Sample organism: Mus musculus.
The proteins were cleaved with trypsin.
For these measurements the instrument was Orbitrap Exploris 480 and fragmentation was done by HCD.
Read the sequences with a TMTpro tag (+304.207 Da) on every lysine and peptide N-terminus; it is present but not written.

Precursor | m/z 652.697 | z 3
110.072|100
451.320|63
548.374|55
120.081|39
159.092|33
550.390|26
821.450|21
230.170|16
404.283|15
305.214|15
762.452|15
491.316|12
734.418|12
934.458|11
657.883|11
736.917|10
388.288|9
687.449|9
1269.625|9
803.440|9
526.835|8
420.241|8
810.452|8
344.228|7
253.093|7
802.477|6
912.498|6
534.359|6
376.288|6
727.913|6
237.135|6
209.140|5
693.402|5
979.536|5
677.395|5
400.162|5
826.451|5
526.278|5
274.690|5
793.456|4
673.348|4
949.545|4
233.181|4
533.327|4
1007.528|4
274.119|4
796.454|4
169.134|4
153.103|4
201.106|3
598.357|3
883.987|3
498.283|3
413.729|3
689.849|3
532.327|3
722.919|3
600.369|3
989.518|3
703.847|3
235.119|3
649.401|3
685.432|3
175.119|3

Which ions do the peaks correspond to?
y1 451.320, y2 550.390, y3 687.449, y3 2+ 344.228, y4 802.477, y5 949.545, b1 404.283, b2 491.316, b3 677.395, b4 734.418, b5 821.450, b6 1007.528, b8 1269.625, b9 2+ 703.847, b5-H2O 803.440, b6-H2O 989.518, a1 376.288, a3 649.401, a5 793.456, a6 979.536, int HV-CO 209.140, int HV 237.135, int DH 253.093, int SW 274.119, int FDH 400.162, imm. H 110.072, imm. F 120.081, imm. W 159.092, whole tag 305.214

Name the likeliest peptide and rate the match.
VSWGSWFDHVK (0.99)